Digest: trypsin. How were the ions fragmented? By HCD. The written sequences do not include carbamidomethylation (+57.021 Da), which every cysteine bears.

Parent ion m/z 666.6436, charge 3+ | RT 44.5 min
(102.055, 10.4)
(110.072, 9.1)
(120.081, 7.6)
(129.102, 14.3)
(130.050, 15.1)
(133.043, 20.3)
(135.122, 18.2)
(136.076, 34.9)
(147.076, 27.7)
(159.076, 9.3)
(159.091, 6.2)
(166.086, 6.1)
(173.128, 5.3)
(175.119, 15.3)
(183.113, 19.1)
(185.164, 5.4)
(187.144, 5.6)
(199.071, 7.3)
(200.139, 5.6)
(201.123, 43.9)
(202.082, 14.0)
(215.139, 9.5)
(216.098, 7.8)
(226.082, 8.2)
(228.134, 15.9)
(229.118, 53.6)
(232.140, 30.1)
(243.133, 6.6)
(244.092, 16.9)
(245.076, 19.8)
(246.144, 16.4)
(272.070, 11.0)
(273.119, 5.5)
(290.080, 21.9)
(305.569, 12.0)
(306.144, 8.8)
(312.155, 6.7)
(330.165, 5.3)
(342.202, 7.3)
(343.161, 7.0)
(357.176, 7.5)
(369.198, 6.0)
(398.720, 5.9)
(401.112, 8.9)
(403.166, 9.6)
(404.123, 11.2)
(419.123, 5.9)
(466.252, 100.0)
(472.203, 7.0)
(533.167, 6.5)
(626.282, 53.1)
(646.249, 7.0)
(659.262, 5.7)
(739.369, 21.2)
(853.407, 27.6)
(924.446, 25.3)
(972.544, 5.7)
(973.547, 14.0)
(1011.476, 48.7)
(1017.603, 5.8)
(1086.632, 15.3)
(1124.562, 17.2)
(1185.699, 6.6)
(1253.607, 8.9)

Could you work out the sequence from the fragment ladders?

The neutral mass of the precursor (m/z 666.6436, 3+) is 1996.909 Da.

y series (read from the C-terminus; start 19.018, water plus a proton):
y1 175.119: +156.101 = R
y2 232.140: +57.021 = G
y3 369.198: +137.058 = H
y4 466.252: +97.054 = P
y5 626.282: +160.030 = C(+57.02)
y6 739.369: +113.087 = L/I
y7 853.407: +114.038 = N
y8 924.446: +71.039 = A
y9 1011.476: +87.030 = S
y10 1124.562: +113.086 = L/I
y11 1253.607: +129.045 = E
Last y ion to whole peptide (MH+): 744.31 = unidentified residues

Reading from the N-terminal end, the b series starts at a proton (1.007):
b2 229.118: +228.111 = a gap, perhaps D + L/I, or E + V, or M + P
b3 342.202: +113.084 = L/I

Given the precursor mass, the b ion at 342.202 and the y ion at 1253.607 break bonds that are 403.11 apart: unidentified residues

Together the steps give [228.111 Da]L[403.11 Da]ELSANLCPHGR, with each open stretch written as its mass. L = Leu or Ile.

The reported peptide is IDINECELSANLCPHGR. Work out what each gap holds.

ID accounts for the 228.111 gap (calc. 228.111).
NEC[Carbamidomethyl] accounts for the 403.11 gap (calc. 403.116).
Its calculated mass is 1996.909 Da, and the precursor gives 1996.909.

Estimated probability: 99%
Annotation: 466.252 y4 | 229.118 b2 | 626.282 y5 | 1011.476 y9 | 201.123 a2 | 232.140 y2 | 853.407 y7 | 924.446 y8 | 290.080 internal EC | 739.369 y6 | 133.043 imm(C(cam)) | 1124.562 y10 | 244.092 internal NE | 228.134 internal IN | 175.119 y1 | 404.123 internal NEC | 272.070 internal EC-H2O | 102.055 imm(E) | 403.166 internal CEL | 215.139 internal EL-CO | 159.076 internal SA | 110.072 imm(H) | 401.112 internal ECE-H2O | 1253.607 y11 | 226.082 internal NE-H2O | 216.098 internal NE-CO | 357.176 internal INE | 342.202 b3 | 472.203 internal DINE | 343.161 internal DIN | 312.155 internal ELS-H2O | 243.133 internal EL | 533.167 internal NECE | 369.198 y3 | 419.123 internal ECE | 200.139 internal IN-CO | 273.119 internal SAN | 330.165 internal ELS